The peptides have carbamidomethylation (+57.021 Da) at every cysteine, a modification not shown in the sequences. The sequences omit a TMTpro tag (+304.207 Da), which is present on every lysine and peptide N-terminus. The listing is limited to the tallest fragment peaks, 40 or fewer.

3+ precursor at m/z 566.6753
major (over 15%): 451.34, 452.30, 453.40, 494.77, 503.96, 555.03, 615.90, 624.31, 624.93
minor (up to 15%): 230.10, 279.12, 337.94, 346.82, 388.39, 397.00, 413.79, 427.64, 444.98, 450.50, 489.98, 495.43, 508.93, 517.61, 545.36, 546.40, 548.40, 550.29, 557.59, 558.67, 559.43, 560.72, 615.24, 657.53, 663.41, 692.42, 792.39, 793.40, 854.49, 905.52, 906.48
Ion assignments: 346.82 y3++, 397.00 b4++ or y4++, 451.34 y1+, 452.30 y1+ isotope, 453.40 b5++, 494.77 b6-H2O++, 503.96 b6++, 546.40 y2-H2O+, 550.29 b2+, 560.72 p-H2O+++, 624.31 b8++, 663.41 b3+, 692.42 y3+, 792.39 b4+, 905.52 b5+
Call: MNIELTQLK
Reliability: 99%
Elemental formula: C63[13C]14H134N14[15N]4O21S; Calculated mass: 1697.0043 Da; Intensity explained: 62%; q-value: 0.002; Organism: Homo sapiens; Residues whose order the peaks leave open: M1-N2, Q7-L8

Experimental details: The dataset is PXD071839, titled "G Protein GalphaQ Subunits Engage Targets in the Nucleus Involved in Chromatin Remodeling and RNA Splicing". Taxonomy: Homo sapiens. Recorded for this sample: strain: HEK293A; material: cells; extract: streptavidin pulldown of biotinylated proteins; multiplexed conditions: Galphaq(Q209L)-TurboID, Galphaq(wild type)-TurboID, TurboID-CaaX control. Protease used: trypsin. The fragmentation method was CID, and the measurements were made on Orbitrap Fusion. Fragment tolerance: 0.5 m/z.